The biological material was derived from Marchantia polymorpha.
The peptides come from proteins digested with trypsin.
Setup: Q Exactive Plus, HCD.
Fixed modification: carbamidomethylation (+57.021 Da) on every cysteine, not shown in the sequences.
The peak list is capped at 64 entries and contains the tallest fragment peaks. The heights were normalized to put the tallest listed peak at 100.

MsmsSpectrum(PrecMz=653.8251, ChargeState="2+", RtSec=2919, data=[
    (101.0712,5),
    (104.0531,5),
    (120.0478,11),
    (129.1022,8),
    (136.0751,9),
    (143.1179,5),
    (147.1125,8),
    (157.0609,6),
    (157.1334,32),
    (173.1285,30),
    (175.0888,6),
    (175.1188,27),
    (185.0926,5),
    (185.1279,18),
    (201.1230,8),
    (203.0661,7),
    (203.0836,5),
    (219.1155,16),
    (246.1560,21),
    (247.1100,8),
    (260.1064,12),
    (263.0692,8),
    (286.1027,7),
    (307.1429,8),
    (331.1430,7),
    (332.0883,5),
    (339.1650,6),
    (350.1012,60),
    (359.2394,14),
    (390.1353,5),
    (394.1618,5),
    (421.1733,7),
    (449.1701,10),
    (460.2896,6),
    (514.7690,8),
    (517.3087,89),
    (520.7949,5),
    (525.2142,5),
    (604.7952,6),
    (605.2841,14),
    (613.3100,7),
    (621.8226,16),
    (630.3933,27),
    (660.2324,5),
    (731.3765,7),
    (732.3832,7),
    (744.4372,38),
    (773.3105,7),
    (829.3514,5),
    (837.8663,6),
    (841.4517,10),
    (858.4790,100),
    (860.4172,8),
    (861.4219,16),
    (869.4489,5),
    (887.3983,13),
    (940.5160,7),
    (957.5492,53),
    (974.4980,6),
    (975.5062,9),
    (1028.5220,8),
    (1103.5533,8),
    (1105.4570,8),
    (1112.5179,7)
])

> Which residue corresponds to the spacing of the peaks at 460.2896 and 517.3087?
Measured gap 57.0191 versus residue mass 57.0215: a match to glycine (G).

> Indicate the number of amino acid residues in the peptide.
The peptide is 12 residues long.

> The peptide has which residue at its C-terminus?
It is arginine (R).

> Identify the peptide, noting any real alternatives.
SDM[Oxidation]VNNLGTIAR, confident, 99%

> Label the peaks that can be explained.
104.0531	M immonium
157.1334	internal IA-CO
175.1188	y1+
185.1279	internal IA
203.0661	b2+
219.1155	internal M[Oxidation]V-CO
246.1560	y2+
247.1100	internal M[Oxidation]V
263.0692	internal DM[Oxidation]
286.1027	b3-CH4SO+
332.0883	b3-H2O+
350.1012	b3+
359.2394	y3+
421.1733	a4+
449.1701	b4+
460.2896	y4+
517.3087	y5+
621.8226	p-CH4SO++
630.3933	y6+
660.2324	b6-NH3+
744.4372	y7+
773.3105	b7-NH3+
829.3514	b8-H2O+
841.4517	y8-NH3+
858.4790	y8+
940.5160	y9-NH3+
957.5492	y9+

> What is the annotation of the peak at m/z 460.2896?
Ion: y4+. m/z: 460.2896. Corresponds to the last 4 residues (TIAR), charge 1+.